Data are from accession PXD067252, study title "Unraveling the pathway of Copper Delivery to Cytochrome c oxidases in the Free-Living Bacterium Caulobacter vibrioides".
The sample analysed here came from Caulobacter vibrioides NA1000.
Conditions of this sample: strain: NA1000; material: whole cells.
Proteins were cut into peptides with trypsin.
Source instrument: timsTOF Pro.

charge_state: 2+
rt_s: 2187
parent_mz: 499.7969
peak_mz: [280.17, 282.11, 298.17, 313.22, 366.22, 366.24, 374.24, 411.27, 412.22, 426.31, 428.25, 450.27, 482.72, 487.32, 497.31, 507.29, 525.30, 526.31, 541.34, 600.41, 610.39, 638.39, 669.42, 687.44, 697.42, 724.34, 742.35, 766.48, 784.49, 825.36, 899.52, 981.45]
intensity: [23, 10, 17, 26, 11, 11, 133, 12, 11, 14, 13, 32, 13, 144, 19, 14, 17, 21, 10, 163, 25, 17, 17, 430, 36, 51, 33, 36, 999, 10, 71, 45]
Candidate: VDPSLLGGLK
Probability: 0.99
PTMs: none
Elemental formula: C45H79N11O14
Calculated monoisotopic mass: 997.5808 Da
Intensity explained: 84%
Protein's organism: Caulobacter vibrioides
Neutral mass: 997.579 Da
Residues whose order the peaks leave open: G7-K10
Fragment ions:
- y4, 374.24
- y5 +L, 487.32
- y6 +L, 600.41
- y7 +S, 687.44
- y8 +P, 784.49
- y9 +D, 899.52
- y9^2, 450.27
- y7-H2O, 669.42
- y8-H2O, 766.48
- int(PSL-H2O), 280.17
- int(PSL), 298.17
- int(PSLLGG), 525.30